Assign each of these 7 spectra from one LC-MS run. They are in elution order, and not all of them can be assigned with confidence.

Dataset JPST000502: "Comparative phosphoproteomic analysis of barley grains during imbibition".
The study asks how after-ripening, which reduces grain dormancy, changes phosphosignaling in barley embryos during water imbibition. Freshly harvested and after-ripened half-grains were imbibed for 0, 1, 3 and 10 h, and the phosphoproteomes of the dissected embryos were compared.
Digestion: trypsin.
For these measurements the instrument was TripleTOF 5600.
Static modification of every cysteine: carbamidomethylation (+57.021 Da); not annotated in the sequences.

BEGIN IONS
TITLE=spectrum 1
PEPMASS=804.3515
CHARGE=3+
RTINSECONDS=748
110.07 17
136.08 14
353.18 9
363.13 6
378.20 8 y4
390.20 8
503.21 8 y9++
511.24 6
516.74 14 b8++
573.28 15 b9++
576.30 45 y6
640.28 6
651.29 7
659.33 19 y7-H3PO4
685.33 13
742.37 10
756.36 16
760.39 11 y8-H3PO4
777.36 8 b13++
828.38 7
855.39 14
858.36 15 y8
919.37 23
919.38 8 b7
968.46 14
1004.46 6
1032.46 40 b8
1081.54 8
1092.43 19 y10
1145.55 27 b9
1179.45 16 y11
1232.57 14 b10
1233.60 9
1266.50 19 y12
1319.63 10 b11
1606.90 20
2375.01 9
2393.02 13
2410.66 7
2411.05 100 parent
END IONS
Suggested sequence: M(+15.99)EEERVELLSSSM(+15.99)TT(+79.97)PTSSGK
ID confidence: good, 95%
Formula: C93H160N25O43PS2 | Theoretical neutral mass: 2410.0281 Da | Cleavages seen: 9 of 20 | Precursor neutral mass: 2410.033 Da

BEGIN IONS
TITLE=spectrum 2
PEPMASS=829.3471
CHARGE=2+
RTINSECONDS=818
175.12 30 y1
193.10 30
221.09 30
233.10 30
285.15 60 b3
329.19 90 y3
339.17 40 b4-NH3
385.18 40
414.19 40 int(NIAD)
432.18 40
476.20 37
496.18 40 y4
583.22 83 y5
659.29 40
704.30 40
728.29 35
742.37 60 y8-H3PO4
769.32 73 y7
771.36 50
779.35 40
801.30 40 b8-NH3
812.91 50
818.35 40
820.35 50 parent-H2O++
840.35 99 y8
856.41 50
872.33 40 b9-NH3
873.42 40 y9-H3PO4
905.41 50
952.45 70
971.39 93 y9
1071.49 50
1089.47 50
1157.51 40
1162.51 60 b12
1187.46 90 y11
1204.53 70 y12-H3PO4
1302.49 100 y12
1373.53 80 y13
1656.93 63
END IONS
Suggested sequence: GNIADSEMASVSS(+79.97)PGR
ID confidence: good, 85%
Close rivals: GNIADSEMASVS(+79.97)SPGR - speculative, 15%
Same sequence; the site is what is uncertain.
Formula: C62H105N20O29PS | Theoretical neutral mass: 1656.6815 Da | Cleavages seen: 10 of 15 | Precursor neutral mass: 1656.680 Da

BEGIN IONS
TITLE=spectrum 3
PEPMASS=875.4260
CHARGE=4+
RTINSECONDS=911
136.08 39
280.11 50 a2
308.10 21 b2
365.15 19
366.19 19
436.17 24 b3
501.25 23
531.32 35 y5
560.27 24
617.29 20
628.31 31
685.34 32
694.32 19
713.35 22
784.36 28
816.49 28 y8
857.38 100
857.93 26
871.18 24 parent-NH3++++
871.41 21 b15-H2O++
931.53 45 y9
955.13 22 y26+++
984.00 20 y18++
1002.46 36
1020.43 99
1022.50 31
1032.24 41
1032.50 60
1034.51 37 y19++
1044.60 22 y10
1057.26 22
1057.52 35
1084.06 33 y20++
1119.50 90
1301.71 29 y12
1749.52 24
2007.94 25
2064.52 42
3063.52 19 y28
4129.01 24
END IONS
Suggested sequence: CFQTVTCHQAVVTNLDDAHEQIDTAIATALR
ID confidence: good, 90%
Formula: C147H236N44O51S2 | Theoretical neutral mass: 3497.6668 Da | Cleavages seen: 11 of 30 | Precursor neutral mass: 3497.675 Da

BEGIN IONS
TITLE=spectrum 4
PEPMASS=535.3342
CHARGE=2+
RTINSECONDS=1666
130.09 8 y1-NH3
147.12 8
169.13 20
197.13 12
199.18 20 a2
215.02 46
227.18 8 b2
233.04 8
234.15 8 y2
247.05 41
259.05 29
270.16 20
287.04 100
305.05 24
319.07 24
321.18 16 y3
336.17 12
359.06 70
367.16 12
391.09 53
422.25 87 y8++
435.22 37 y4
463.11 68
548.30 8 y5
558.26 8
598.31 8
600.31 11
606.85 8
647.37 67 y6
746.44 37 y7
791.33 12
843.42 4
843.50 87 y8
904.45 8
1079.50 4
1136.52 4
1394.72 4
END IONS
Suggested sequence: LLPVVINSSK
ID confidence: firm, 99%
Formula: C49H88N12O14 | Theoretical neutral mass: 1068.6543 Da | Cleavages seen: 7 of 9 | Precursor neutral mass: 1068.654 Da

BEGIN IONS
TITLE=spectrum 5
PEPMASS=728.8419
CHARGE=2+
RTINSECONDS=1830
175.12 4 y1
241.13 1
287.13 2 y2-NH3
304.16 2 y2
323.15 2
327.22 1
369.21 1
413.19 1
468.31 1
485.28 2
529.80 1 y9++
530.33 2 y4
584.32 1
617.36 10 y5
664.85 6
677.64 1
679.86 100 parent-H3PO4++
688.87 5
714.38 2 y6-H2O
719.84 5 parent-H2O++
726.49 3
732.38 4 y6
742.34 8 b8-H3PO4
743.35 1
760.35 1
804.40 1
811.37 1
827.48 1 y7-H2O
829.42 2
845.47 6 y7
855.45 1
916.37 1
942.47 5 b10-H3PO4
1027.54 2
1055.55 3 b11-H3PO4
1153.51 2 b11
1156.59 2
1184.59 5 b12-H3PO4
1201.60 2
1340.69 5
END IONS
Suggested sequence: SSGS(+79.97)GRLDSLIER
ID confidence: tentative, 45%
Close rivals: S(+79.97)SGSGRLDSLIER - speculative, 35%; SS(+79.97)GSGRLDSLIER - speculative, 20%
Same sequence; the site is what is uncertain.
Precursor neutral mass: 1455.669 Da

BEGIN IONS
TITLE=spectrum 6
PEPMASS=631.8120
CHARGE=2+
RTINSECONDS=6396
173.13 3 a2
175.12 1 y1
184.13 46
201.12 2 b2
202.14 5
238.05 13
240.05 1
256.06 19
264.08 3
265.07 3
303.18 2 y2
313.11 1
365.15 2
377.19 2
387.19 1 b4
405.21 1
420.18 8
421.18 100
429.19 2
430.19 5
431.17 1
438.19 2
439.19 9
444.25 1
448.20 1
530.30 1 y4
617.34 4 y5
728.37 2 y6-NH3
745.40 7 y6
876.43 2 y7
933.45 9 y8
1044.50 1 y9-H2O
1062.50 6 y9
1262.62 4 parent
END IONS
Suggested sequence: SLEGMQSNIQR
ID confidence: firm, 99%
Formula: C50H87N17O19S | Theoretical neutral mass: 1261.6085 Da | Cleavages seen: 8 of 10 | Precursor neutral mass: 1261.609 Da

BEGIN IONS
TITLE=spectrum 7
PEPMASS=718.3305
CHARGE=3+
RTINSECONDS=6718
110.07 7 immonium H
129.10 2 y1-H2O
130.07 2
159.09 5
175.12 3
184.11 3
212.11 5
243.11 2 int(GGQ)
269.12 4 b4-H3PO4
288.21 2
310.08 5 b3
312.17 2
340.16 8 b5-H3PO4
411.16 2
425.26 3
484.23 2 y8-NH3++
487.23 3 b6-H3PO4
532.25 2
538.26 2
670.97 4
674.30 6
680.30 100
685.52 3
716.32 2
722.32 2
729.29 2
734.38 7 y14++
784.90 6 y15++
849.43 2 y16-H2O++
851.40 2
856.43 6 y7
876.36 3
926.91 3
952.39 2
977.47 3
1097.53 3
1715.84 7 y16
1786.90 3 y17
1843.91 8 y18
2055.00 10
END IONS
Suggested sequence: S(+79.97)AAGAFTGAGGQLQHGTEERK
ID confidence: good, 90%
Formula: C86H138N29O34P | Theoretical neutral mass: 2151.9699 Da | Cleavages seen: 6 of 20 | Precursor neutral mass: 2151.970 Da